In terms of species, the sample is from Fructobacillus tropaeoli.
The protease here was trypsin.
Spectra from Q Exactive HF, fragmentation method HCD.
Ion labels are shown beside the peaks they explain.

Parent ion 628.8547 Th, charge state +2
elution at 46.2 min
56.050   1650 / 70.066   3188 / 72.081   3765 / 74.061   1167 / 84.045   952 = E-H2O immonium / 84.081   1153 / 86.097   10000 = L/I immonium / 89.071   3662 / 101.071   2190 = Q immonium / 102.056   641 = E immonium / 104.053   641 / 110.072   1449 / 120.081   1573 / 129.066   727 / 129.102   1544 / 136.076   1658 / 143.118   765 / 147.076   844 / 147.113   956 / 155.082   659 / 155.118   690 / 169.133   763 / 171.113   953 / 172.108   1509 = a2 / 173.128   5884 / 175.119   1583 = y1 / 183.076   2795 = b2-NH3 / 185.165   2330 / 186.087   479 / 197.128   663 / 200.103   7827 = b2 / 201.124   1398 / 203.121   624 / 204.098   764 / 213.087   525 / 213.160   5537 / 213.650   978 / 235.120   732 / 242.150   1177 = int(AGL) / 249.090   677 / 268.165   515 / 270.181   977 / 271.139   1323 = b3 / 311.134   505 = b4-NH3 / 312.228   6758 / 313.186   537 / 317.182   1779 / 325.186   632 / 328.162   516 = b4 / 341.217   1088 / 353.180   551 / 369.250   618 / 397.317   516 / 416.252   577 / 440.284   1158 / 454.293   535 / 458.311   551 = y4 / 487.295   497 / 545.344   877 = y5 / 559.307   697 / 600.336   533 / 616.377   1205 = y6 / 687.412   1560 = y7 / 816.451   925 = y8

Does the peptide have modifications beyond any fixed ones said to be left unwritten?
No, none.

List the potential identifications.
AQAGLEAASGLIR
Conf.: confident